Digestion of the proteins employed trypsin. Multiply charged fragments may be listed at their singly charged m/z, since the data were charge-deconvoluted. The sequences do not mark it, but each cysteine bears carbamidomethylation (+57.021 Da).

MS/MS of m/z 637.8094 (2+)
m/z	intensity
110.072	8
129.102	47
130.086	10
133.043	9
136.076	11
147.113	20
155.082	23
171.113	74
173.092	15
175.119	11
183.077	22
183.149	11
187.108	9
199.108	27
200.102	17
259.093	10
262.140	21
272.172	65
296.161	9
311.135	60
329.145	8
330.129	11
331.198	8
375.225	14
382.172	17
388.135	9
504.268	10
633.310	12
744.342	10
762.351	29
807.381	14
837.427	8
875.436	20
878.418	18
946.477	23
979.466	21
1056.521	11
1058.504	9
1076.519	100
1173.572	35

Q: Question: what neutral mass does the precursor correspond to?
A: Evaluating 2 × (m/z − 1.00728) gives 1273.604 Da.

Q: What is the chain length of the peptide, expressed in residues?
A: Peptide length = 11 residues.

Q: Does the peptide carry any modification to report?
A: Modifications to report: none.

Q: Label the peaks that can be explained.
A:
311.14 → b3-H2O
129.10 → y1-H2O
762.35 → y6
946.48 → y8
183.08 → b2-H2O
262.14 → y2
147.11 → y1
875.44 → y7
382.17 → b4-H2O
173.09 → a2
375.23 → y3
633.31 → y5
1056.52 → y9-H2O
504.27 → y4
744.34 → y6-H2O
130.09 → y1-NH3
388.14 → int(EEE)
329.15 → b3

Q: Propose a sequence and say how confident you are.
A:
1) EAQAIEEELDK [near certain, 99%]

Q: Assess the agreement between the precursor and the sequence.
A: A theoretical m/z of 637.8092 puts the error at +0.4 ppm.